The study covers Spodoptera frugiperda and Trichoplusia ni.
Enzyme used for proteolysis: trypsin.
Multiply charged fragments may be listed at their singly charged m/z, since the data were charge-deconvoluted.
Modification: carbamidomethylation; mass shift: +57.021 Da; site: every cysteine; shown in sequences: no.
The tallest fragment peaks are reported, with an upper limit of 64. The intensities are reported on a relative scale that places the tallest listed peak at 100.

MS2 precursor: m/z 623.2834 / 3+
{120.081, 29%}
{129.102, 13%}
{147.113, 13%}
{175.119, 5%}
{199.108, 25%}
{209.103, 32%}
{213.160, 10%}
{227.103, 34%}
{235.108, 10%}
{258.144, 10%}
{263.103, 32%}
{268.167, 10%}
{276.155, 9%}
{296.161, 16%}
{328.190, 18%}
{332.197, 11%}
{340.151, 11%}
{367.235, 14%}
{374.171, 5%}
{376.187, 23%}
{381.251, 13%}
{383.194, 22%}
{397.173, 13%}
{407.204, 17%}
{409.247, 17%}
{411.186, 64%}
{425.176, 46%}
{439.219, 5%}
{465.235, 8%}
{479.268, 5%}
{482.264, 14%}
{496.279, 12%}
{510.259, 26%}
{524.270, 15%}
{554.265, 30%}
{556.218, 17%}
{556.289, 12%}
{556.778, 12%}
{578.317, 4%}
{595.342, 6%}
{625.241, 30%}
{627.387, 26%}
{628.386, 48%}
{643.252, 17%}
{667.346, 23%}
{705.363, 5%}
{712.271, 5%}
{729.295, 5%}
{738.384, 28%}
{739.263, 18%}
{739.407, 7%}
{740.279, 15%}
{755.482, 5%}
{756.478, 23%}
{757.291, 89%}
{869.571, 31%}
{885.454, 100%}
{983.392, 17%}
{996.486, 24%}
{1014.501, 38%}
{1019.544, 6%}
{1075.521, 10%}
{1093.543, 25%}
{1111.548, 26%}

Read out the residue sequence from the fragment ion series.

The precursor, m/z 623.2834 with charge state 3+, has neutral mass 1866.828 Da.

y ions in order from the C-terminus, measured from water plus a proton (19.018):
y1 147.113: +128.095 = K
y2 276.155: +129.042 = E
y4 554.265: +278.110 = possibly D + Y, or F + M
y5 667.346: +113.081 = L/I
y6 738.384: +71.038 = A
y7 885.454: +147.070 = F
y8 1014.501: +129.047 = E
y9 1111.548: +97.047 = P
Remaining mass between the last y ion and MH+: 756.29 = a stretch that the mass alone does not identify

b series (read from the N-terminus; start 1.007, a proton):
b2 209.103: +208.096 = possibly A + H
b4 425.176: +216.073 = possibly D + T, or E + S
b5 556.218: +131.042 = M
b6 643.252: +87.034 = S
b7 757.291: +114.039 = N
b9 983.392: +226.101 = possibly E + P

From these steps alone: <gap 208.096><gap 216.073>MSNPEFAL<gap 278.110>EK. Any L could be I.

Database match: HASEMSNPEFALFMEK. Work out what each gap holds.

Gap 208.096 -> HA (208.096)
Gap 216.073 -> SE (216.075)
Gap 278.110 -> FM (278.109)
Total: 1866.828 Da calculated, 1866.828 Da from the precursor.

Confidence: 0.99
Ions assigned: immonium F (120.081), y1-H2O+ (129.102), y1+ (147.113), PE-CO internal (199.108), b2+ (209.103), PE internal (227.103), y2-H2O+ (258.144), y2+ (276.155), FAL internal (332.197), PEF internal (374.171), b4+ (425.176), FALF internal (479.268), y4+ (554.265), b5+ (556.218), b6-H2O+ (625.241), b6+ (643.252), y5+ (667.346), PEFALF internal (705.363), a7+ (729.295), y6+ (738.384), b7+ (757.291), y7+ (885.454), b9+ (983.392), y8-H2O+ (996.486), y8+ (1014.501), y9-H2O+ (1093.543), y9+ (1111.548)